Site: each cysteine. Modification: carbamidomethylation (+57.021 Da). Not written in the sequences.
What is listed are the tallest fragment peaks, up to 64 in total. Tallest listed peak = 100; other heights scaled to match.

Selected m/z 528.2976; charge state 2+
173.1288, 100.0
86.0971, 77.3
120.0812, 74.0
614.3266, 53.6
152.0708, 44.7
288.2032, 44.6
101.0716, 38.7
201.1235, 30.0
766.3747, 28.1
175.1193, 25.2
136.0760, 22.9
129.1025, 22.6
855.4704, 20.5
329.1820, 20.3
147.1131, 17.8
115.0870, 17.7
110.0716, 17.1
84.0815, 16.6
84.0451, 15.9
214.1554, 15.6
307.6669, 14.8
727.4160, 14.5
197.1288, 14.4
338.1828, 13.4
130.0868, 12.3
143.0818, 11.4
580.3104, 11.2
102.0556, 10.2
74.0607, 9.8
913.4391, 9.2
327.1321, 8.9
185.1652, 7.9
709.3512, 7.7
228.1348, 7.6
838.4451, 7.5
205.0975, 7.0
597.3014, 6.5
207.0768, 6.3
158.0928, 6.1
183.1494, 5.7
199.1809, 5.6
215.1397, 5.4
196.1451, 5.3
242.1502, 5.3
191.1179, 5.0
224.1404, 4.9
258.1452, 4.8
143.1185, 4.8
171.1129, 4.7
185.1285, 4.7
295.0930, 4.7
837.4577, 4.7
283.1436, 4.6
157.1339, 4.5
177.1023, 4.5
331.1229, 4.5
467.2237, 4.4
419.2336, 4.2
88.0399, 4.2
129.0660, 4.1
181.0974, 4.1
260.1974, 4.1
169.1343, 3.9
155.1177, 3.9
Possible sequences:
1) TVQLPNDLR	99%
Modified residues: none | Theoretical neutral mass: 1054.5771 Da | Mass error: +3.3 ppm | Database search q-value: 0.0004 | From protein: Low-density lipoprotein receptor-related protein (lrp-1, Q04833) | Protein's organism: Caenorhabditis elegans | Measured neutral mass: 1054.581 Da
Identified fragments: 173.1288 -> a(2)+, 86.0971 -> imm L/I, 614.3266 -> y(5)+, 288.2032 -> y(2)+, 101.0716 -> imm Q, 201.1235 -> b(2)+, 175.1193 -> y(1)+, 855.4704 -> y(7)+, 329.1820 -> b(3)+, 84.0451 -> imm Q-NH3, 214.1554 -> internal QL-CO, 307.6669 -> y(5)++, 727.4160 -> y(6)+, 74.0607 -> a(1)+, 327.1321 -> internal PND, 228.1348 -> internal VQ, 838.4451 -> y(7)-NH3+, 597.3014 -> y(5)-NH3+, 158.0928 -> y(1)-NH3+, 242.1502 -> internal QL, 837.4577 -> y(7)-H2O+, 419.2336 -> y(7)-H2O++, 88.0399 -> imm D

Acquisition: The study covers Caenorhabditis elegans and Homo sapiens. Digestion was done with trypsin. MS/MS on Q Exactive HF, fragmentation by HCD.